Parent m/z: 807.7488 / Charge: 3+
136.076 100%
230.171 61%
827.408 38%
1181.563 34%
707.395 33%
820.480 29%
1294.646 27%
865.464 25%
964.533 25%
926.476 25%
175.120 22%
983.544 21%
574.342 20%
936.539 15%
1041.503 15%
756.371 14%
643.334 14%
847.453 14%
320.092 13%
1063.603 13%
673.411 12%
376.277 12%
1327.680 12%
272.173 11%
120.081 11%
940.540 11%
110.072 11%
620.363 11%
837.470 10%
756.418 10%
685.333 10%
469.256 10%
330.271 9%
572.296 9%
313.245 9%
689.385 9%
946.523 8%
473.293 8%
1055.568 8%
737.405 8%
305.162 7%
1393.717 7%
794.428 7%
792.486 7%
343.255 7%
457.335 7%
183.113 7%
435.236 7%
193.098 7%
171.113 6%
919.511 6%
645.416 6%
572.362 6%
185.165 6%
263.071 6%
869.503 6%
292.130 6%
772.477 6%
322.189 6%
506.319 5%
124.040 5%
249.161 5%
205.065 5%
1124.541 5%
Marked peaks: y1 (175.120); y2 (322.189); y3 (469.256); y5 (685.333); y6 (756.371); y7 (827.408); y8 (926.476); y9 (1041.503); b3 (292.130); b6 (865.464); b7 (964.533); b8 (1063.603); y2-NH3 (305.162); y10-CH4SO (1124.541); y11-CH4SO (1181.563); y12-CH4SO (1294.646); y13-CH4SO (1393.717); b6-H2O (847.453); b7-H2O (946.523); a6 (837.470); a7 (936.539); int. GM(+15.99)D (320.092); int. DK(+229.16)V (572.362); int. TDK(+229.16) (574.342); int. TDK(+229.16)V (673.411); int. YTDK(+229.16) (737.405); imm. F (120.081); imm. Y (136.076); tag ion (230.171)
Proposed sequence: AGYTDK(+229.16)VVIGM(+15.99)DVAASEFFR
Match probability: 99%
PTMs: a TMT 6/10/11-plex tag on K6 and oxidation on M11
Mass error: -0.1 ppm
Intensity explained: 63%
Bonds covered: 12 of 19
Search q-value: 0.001
Source protein: Alpha-enolase (ENO1, P06733)
Protein positions: 234-253
Order taken from the database: A1-Y3, T4-K6, I9-M11, S16-E17

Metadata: Sample species: Homo sapiens. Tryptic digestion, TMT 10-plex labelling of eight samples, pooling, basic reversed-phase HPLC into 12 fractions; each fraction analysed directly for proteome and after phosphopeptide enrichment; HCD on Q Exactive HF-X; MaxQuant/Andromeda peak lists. Conditions of this sample: strain: iPSC line with NKX2-1 GFP and SFTPC tdTomato reporters; material: iPSC-derived alveolar epithelial type 2 cells; genotype: doxycycline-inducible KRAS G12D in AAVS1; extract: whole proteome; tmt mix: doxycycline vs vehicle. The proteins underwent trypsin digestion. Instrument for these spectra: Q Exactive HF-X. Peaks come from MaxQuant's processed lists, in which most multiply charged fragments are given as 1+.